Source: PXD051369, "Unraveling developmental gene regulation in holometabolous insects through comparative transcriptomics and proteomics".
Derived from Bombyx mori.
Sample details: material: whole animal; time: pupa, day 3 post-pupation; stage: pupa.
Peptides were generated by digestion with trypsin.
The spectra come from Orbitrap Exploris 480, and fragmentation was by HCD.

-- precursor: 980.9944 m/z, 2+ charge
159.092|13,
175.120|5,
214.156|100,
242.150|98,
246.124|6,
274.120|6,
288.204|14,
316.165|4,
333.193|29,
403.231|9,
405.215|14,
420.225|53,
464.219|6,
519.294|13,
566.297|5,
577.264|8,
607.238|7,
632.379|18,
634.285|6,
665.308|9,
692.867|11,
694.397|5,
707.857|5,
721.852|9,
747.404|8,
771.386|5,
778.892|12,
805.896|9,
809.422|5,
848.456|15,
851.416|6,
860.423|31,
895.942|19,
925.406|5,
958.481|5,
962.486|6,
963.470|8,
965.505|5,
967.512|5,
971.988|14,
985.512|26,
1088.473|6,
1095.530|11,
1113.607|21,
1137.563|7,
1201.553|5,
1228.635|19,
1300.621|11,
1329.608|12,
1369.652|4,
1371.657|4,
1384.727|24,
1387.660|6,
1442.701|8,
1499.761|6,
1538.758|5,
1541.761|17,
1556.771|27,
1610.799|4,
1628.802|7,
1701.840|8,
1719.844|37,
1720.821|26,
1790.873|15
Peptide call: (+57.02)-IAYGDGVDKHTDLVSWK
P(correct): 0.80
Precursor neutral mass: 1959.974 Da
Interpreted peaks:
ion	m/z
y2	333.193
y3	420.225
y4	519.294
y5	632.379
y6	747.404
y7	848.456
y8	985.512
y9	1113.607
y10	1228.635
y12	1384.727
y12^2	692.867
y13	1499.761
y14	1556.771
y14^2	778.892
y15	1719.844
y15^2	860.423
y16	1790.873
y16^2	895.942
b2	242.150
b3	405.215
b5	577.264
b6	634.285
b12	1329.608
b12^2	665.308
b13	1442.701
b13^2	721.852
b14	1541.761
b14^2	771.386
b15	1628.802
y2-NH3	316.165
y14-H2O	1538.758
y15-H2O	1701.840
y15-H2O^2	851.416
b10-H2O	1095.530
b15-H2O	1610.799
b15-H2O^2	805.896
a2	214.156
precursor-H2O^2	971.988
internal SW-CO	246.124
internal SW	274.120
Imm-W	159.092